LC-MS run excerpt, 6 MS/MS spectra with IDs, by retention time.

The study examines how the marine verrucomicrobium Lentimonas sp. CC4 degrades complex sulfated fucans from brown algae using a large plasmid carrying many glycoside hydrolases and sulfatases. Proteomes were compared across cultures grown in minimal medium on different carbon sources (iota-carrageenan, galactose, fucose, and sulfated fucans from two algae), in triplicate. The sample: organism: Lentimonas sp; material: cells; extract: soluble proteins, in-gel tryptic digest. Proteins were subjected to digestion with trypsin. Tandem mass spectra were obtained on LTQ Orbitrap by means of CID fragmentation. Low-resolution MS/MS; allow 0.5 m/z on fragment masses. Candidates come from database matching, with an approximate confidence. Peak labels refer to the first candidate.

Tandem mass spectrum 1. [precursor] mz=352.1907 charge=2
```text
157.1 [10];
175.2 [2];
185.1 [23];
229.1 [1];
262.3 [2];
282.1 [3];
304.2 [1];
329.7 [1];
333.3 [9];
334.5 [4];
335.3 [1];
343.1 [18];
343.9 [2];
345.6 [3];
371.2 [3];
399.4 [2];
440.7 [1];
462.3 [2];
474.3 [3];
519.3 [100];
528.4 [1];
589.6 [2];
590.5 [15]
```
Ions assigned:
y1 +R	175.2
y2 +S	262.3
y3 +A	333.3
y4 +E	462.3
y5 +G	519.3
y6 +A	590.5
b2 +IA	185.1
b4 +GE	371.2
a2 or y1-18	157.1
p-18(2+)	343.1
Shortlist:
#1 IAGEASR, high, 95%
Formula: C28H50N10O11
Theoretical neutral mass: 702.3661 Da
Residues the ladder does not order: none

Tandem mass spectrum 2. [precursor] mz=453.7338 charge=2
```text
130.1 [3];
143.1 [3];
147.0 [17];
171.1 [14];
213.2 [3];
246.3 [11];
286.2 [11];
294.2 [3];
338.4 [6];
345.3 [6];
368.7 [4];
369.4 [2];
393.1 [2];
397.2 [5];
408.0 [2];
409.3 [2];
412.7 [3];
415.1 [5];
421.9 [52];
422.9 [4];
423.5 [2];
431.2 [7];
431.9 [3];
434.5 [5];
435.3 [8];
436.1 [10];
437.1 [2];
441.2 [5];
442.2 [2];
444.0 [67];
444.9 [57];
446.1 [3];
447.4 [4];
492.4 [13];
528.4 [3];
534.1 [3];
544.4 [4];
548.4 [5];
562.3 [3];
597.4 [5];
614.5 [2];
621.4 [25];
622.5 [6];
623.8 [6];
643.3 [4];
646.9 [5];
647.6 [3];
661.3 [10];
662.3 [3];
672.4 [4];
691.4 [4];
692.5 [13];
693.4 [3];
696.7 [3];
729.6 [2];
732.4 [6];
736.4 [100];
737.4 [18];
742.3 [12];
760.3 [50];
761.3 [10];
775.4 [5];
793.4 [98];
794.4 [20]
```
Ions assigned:
y1 +K	147.0
y2 +V	246.3
y3 +V	345.3
y4 +M[+15.9949]	492.4
y5 +E	621.4
y6 +D	736.4
y7 +G	793.4
b2 +LG	171.1
b3 +D	286.2
b5 +EM[+15.9949]	562.3
b6 +V	661.3
b7 +V	760.3
y7-18	775.4
b5-18	544.4
b6-18	643.3
a2	143.1
a7	732.4
y5 isotope	622.5
b6 isotope	662.3
y6 isotope	737.4
b7 isotope	761.3
y7 isotope	794.4
Shortlist:
#1 LGDEM[+15.9949]VVK, very high, 98%
Formula: C38H67N9O14S
Theoretical neutral mass: 905.4528 Da
Residues the ladder does not order: none

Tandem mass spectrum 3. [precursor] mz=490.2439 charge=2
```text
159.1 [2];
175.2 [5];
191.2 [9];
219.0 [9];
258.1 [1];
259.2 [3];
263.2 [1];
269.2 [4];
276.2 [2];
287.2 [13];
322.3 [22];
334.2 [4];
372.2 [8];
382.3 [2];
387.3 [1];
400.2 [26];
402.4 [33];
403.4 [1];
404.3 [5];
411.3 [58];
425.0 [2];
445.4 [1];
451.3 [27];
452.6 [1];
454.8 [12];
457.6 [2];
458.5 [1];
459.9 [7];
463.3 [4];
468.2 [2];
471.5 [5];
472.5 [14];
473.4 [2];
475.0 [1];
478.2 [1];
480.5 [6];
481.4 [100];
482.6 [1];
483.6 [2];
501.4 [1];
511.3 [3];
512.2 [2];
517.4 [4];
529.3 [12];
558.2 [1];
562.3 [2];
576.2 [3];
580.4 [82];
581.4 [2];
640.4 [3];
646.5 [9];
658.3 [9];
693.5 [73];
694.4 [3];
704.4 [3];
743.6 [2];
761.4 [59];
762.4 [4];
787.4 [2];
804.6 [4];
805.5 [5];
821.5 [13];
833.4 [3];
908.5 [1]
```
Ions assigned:
y1 +R	175.2
y2 +F	322.3
y3 +E	451.3
y4 +E	580.4
y5 +I	693.5
y6 +Q	821.5
y6(2+)	411.3
y7(2+) +S	454.8
b3 +ASQ	287.2
b4 +I	400.2
b5 +E	529.3
b6 +E	658.3
b7 +F	805.5
y6-18(2+)	402.4
b3-18	269.2
b5-18	511.3
b6-18	640.4
a3	259.2
a4	372.2
p-18(2+)	481.4
y4 isotope	581.4
y5 isotope	694.4
Shortlist:
#1 ASQIEEFR, high, 95%
Formula: C42H66N12O15
Theoretical neutral mass: 978.4771 Da
Residues the ladder does not order: none

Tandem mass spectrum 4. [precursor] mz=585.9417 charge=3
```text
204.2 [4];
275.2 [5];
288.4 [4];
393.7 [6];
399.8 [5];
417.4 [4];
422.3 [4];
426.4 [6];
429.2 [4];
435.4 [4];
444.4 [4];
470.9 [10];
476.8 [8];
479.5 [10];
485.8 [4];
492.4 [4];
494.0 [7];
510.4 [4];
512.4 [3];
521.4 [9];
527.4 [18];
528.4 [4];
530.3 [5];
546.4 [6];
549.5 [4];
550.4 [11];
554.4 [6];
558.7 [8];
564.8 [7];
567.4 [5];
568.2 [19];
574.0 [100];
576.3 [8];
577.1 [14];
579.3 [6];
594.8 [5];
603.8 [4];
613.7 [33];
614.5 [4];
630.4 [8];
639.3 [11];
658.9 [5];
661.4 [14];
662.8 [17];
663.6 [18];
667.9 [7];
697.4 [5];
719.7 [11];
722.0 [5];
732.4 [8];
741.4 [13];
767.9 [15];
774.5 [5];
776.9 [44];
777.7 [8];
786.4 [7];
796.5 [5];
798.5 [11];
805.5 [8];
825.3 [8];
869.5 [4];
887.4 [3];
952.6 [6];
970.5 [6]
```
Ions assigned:
y2 +GK	204.2
y3 +A	275.2
y4 +F	422.3
y5 +G	479.5
y6 +A	550.4
y8 +TM[+15.9949]	798.5
y10 +TA	970.5
y10(2+)	485.8
b6	568.2
b8 +FA	786.4
b9 +T	887.4
b9(2+)	444.4
b11(2+) +AT	530.3
b13(2+) +M[+15.9949]A	639.3
b14(2+) +G	667.9
b15(2+) +F	741.4
b16(2+) +A	776.9
b17(2+) +G	805.5
b10-18(2+)	470.9
b15-18(2+)	732.4
b16-18(2+)	767.9
y11(2+) or b11-18(2+)	521.4
Shortlist:
#1 SAHGTNFATATM[+15.9949]AGFAGK, very high, 99%
Formula: C75H114N22O25S
Theoretical neutral mass: 1754.8046 Da
Residues the ladder does not order: S1-N6, F7-A8

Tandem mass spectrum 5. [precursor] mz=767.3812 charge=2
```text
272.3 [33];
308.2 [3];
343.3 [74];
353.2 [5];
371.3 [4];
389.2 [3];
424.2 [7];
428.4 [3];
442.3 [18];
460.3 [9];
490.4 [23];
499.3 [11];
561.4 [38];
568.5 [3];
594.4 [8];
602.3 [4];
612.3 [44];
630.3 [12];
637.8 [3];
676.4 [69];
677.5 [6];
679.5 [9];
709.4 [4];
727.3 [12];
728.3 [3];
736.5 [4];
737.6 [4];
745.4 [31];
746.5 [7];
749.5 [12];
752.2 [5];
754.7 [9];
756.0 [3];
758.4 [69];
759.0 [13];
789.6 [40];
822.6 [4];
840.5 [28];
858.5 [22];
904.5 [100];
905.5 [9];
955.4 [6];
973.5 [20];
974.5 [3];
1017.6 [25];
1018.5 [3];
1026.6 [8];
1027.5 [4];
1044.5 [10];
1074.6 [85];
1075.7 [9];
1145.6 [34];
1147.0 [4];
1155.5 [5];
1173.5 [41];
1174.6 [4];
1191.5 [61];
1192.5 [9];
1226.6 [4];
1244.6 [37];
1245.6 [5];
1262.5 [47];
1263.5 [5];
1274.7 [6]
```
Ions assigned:
y2 +PR	272.3
y3 +A	343.3
y4 +F	490.4
y5 +A	561.4
y6 +D	676.4
y7 +I	789.6
y8 +D	904.5
y9 +L	1017.6
y10 +G	1074.6
y11 +A	1145.6
y12 +E	1274.7
b4	389.2
b5 +A	460.3
b7 +GL	630.3
b8 +D	745.4
b9 +I	858.5
b10 +D	973.5
b11 +A	1044.5
b12 +F	1191.5
y13-18(2+)	679.5
b4-18	371.3
b5-18	442.3
b6-18	499.3
b7-18	612.3
b8-18	727.3
b9-18	840.5
b10-18	955.4
b11-18	1026.6
b12-18	1173.5
b13-18	1244.6
a7	602.3
p-18(2+)	758.4
y6 isotope	677.5
b8-18 isotope	728.3
b8 isotope	746.5
y8 isotope	905.5
b10 isotope	974.5
y9 isotope	1018.5
b11-18 isotope	1027.5
y10 isotope	1075.7
b12-18 isotope	1174.6
b12 isotope	1192.5
Shortlist:
#1 TGTEAGLDIDAFAPR, very high, 99%
Formula: C66H104N18O24
Theoretical neutral mass: 1532.7471 Da
Residues the ladder does not order: T1-T3, P14-R15

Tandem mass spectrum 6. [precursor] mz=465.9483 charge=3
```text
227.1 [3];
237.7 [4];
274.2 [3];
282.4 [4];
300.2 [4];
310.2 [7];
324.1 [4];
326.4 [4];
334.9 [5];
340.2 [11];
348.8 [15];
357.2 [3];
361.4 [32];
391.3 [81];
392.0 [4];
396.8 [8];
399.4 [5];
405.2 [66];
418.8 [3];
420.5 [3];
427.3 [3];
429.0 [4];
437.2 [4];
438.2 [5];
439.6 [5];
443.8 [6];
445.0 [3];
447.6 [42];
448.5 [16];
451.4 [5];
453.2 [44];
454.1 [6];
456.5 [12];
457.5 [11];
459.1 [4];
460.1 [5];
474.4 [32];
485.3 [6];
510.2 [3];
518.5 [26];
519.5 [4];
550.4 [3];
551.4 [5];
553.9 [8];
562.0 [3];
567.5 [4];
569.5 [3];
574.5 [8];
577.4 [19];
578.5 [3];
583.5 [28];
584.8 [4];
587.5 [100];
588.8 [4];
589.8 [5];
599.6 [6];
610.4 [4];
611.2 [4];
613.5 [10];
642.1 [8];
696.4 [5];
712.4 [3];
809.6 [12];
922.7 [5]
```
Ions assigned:
y2 +VR	274.2
y3 +S	361.4
y4 +L	474.4
y5 +L	587.5
y7(2+) +PL	399.4
y8(2+) +N	456.5
y11(2+) +ADK	613.5
y12(2+) +G	642.1
b4	357.2
b5 +K	485.3
b7 +NP	696.4
b7(2+)	348.8
b8 +L	809.6
b8(2+)	405.2
b9 +L	922.7
b10(2+) +L	518.5
b11(2+) +S	562.0
Shortlist:
#1 LGADKNPLLLSVR, very high, 99%
Formula: C62H110N18O18
Theoretical neutral mass: 1394.8245 Da
Residues the ladder does not order: A3-D4, V12-R13